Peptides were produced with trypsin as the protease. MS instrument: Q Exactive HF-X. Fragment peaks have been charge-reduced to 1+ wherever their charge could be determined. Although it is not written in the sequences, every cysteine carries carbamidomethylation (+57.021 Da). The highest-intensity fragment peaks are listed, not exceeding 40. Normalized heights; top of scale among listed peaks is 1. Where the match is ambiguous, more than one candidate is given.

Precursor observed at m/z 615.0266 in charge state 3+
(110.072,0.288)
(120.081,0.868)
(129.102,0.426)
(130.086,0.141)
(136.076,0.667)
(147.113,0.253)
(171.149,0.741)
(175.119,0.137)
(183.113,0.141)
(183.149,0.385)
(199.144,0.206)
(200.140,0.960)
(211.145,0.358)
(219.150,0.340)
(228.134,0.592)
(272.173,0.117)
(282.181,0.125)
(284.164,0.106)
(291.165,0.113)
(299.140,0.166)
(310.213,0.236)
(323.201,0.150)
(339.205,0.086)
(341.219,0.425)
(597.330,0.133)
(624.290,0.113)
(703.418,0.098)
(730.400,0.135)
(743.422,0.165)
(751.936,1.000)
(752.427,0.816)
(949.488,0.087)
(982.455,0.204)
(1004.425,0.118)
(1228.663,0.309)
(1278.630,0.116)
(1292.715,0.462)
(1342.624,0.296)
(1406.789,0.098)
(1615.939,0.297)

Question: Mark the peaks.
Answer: 175.119: y1 | 272.173: y2 | 730.400: y7 | 597.330: y11(2+) | 1292.715: y12 | 703.418: y13(2+) | 751.936: y14(2+) | 1615.939: y15 | 228.134: b2 | 341.219: b3 | 949.488: y9-NH3 | 743.422: y14-NH3(2+) | 323.201: b3-H2O | 200.140: a2 | 171.149: internal VV-CO | 183.149: internal LP-CO | 199.144: internal VV | 211.145: internal LP | 310.213: internal PIV | 110.072: imm(H)

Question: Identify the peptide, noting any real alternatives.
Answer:
1) NLLPIVVQHVAGSSRPR | firm, 99%

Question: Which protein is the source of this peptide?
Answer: Myb-binding protein 1A (Mybbp1a, O35821), residues 1008 to 1024.